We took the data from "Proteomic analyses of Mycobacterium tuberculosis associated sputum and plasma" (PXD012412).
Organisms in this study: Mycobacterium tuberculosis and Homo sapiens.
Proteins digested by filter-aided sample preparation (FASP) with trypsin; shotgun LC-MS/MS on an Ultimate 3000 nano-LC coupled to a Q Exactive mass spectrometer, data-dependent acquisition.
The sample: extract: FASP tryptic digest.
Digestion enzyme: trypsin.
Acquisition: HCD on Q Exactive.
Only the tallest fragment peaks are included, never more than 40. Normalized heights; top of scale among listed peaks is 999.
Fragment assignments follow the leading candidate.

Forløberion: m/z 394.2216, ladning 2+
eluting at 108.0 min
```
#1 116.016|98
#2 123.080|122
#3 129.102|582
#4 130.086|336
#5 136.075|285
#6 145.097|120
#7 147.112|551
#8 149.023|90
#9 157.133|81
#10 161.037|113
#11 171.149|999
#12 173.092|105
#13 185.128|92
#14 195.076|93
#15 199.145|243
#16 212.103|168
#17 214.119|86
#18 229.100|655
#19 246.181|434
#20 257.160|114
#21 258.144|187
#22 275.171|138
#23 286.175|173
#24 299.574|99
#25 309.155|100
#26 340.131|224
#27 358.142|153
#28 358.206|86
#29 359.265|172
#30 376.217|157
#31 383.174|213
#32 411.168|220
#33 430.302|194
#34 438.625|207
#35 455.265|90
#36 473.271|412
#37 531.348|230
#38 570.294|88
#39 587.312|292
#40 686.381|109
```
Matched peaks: y1 +K at 147.112; y2 +V at 246.181; y3 +I at 359.265; y4 +A at 430.302; y5 +T at 531.348; b3 +C(pyrocam)LT at 358.142; y1-H2O at 129.102; y1-NH3 at 130.086; b3-H2O at 340.131; b4-H2O at 411.168; a1 at 116.016; a2 at 229.100; int(LTA) at 286.175
Proposed peptide: C(pyrocam)LTAIVK
Conf.: 75%
Other candidates: nothing close
Measured neutral mass: 786.429 Da